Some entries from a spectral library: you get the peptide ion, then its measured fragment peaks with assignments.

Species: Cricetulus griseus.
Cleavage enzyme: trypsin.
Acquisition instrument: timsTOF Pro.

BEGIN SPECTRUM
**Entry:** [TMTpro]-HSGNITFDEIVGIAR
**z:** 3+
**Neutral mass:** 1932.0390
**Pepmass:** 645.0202
M/Z, I(rel), Annotation
110.072, 71, immonium H
120.080, 94, immonium F
143.118, 27, 
167.091, 13, 
197.130, 5, 
208.146, 6, 
215.141, 5, 
217.084, 10, 
221.129, 11, 
227.131, 11, 
229.161, 11, 
231.134, 9, 
245.077, 9, 
251.169, 4, 
253.241, 75, 
255.248, 80, 
259.262, 98, 
261.269, 85, 
265.284, 100, 
271.146, 18, 
303.196, 8, 
305.211, 5, whole tag
309.178, 10, 
313.206, 9, 
315.175, 28, 
341.201, 10, 
349.232, 28, 
351.238, 10, 
357.190, 7, 
369.122, 5, 
369.304, 11, 
371.227, 8, 
392.147, 6, FDE internal
407.239, 11, 
414.277, 37, a1
416.264, 12, y4
440.236, 9, 
442.272, 29, b1
448.752, 7, b6-H2O²⁺
457.250, 6, 
459.324, 4, 
468.272, 4, 
483.296, 4, 
493.191, 4, TFDE internal
515.329, 16, y5
529.303, 8, b2
562.346, 4, 
586.326, 23, b3
628.411, 22, y6
655.340, 9, 
672.373, 29, a4
700.368, 68, b4
739.446, 10, y7-H2O
757.456, 23, y7
768.390, 9, 
785.451, 14, 
814.444, 4, 
872.484, 29, y8
896.496, 4, b6-H2O
913.443, 5, 
1019.548, 36, y9
1120.604, 29, y10
1176.590, 5, b8
1288.687, 6, 
END SPECTRUM
ID confidence: 0.99

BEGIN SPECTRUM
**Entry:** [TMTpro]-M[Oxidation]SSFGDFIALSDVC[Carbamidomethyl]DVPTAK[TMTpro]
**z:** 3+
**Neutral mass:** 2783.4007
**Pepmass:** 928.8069
M/Z, I(rel), Annotation
103.056, 2, 
110.072, 3, 
120.082, 56, immonium F
136.078, 4, 
139.051, 2, 
155.077, 2, 
157.125, 8, 
171.112, 4, 
175.115, 3, 
185.121, 7, 
187.110, 5, 
253.243, 34, 
255.250, 38, 
257.256, 39, 
259.262, 43, 
261.270, 37, 
265.282, 43, 
276.066, 2, C[Carbamidomethyl]D internal
293.197, 2, 
333.188, 3, 
337.189, 3, 
345.270, 5, 
360.731, 3, y4²⁺
375.130, 2, DVC[Carbamidomethyl] internal
387.206, 4, 
405.137, 2, 
451.316, 7, y1
461.344, 2, 
473.222, 4, 
490.205, 2, 
522.357, 8, y2
532.758, 2, 
538.248, 2, 
604.313, 2, 
623.407, 7, y3
626.318, 3, b3
667.347, 2, 
676.260, 3, 
690.270, 2, 
702.441, 5, y4-H2O
719.455, 3, 
720.454, 100, y4
761.329, 4, 
773.380, 4, b4
819.527, 5, y5
833.412, 2, 
878.501, 2, 
881.444, 2, 
934.553, 4, y6
945.427, 15, b6
1065.512, 2, 
1092.501, 33, b7
1094.574, 8, y7
1095.526, 3, 
1141.567, 2, 
1193.644, 2, y8
1205.584, 27, b8
1248.605, 3, 
1276.620, 35, b9
1278.596, 2, 
1351.782, 2, 
1389.685, 9, b10
1855.042, 36, 
1859.021, 26, 
END SPECTRUM
ID confidence: 0.99

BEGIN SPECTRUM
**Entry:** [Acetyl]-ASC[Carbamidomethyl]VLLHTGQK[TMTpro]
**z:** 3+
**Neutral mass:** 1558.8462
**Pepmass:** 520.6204
M/Z, I(rel), Annotation
105.067, 17, 
110.072, 100, immonium H
111.066, 9, 
115.051, 5, 
142.076, 7, 
147.106, 8, 
155.083, 6, 
166.094, 27, 
170.067, 5, 
176.097, 8, 
178.132, 12, 
185.164, 4, 
187.093, 7, 
193.109, 8, 
195.089, 6, 
200.103, 6, 
211.119, 7, 
213.037, 4, 
213.162, 4, 
215.085, 8, 
223.159, 3, 
227.105, 9, 
231.038, 10, 
232.111, 16, 
234.124, 6, 
248.069, 3, 
252.104, 3, 
253.245, 40, 
257.252, 54, 
261.260, 66, 
265.282, 55, 
267.290, 60, 
281.214, 15, 
294.180, 2, 
311.149, 9, 
315.108, 9, 
337.141, 5, 
347.140, 2, SC[Carbamidomethyl]V internal
365.227, 6, 
373.191, 4, C[Carbamidomethyl]VL internal
428.753, 9, y5-H2O²⁺
433.240, 2, 
451.319, 9, y1
481.302, 2, 
550.847, 2, 
563.352, 3, 
577.307, 3, 
579.377, 4, y2
636.400, 26, y3
687.212, 2, 
695.361, 3, 
698.359, 2, 
701.363, 3, 
713.367, 2, 
716.385, 2, 
719.398, 5, 
720.425, 3, y4-NH3
737.446, 34, y4
747.417, 3, 
775.433, 3, 
874.512, 12, y5
883.392, 4, 
969.580, 3, y6-H2O
1181.730, 3, y8-H2O
END SPECTRUM
ID confidence: 0.99

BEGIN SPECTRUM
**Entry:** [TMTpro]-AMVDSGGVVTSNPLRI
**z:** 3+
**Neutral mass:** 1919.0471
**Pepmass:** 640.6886
M/Z, I(rel), Annotation
120.080, 9, 
145.066, 14, 
161.093, 10, 
171.077, 11, 
175.119, 16, 
183.148, 31, 
184.105, 5, 
189.090, 8, 
196.068, 7, 
203.120, 4, 
211.143, 7, 
229.148, 14, 
249.130, 8, 
251.250, 65, 
255.251, 73, 
257.253, 100, 
259.264, 89, 
261.272, 84, 
265.284, 73, 
279.151, 8, 
311.182, 7, 
313.136, 20, 
333.170, 8, 
345.248, 6, 
350.218, 7, 
368.234, 13, 
369.118, 13, 
376.253, 22, b1
385.254, 6, 
389.246, 9, 
403.162, 13, 
424.225, 4, 
479.299, 7, a2
481.311, 10, y4-NH3
482.272, 5, 
498.339, 23, y4
507.291, 54, b2
578.363, 6, a3
586.330, 15, 
606.359, 33, b3
612.385, 13, y5
620.367, 4, 
645.420, 5, 
646.390, 7, 
687.375, 25, 
699.413, 37, y6
721.385, 42, b4
756.435, 4, 
768.434, 6, 
782.444, 6, y7-H2O
786.444, 12, 
789.491, 4, 
800.461, 66, y7
808.423, 8, b5
832.441, 6, 
847.431, 5, b6-H2O
865.437, 15, b6
867.459, 8, 
894.477, 9, 
899.531, 58, y8
922.461, 70, b7
993.538, 7, a8
1011.576, 4, 
1021.531, 5, b8
END SPECTRUM
ID confidence: 0.99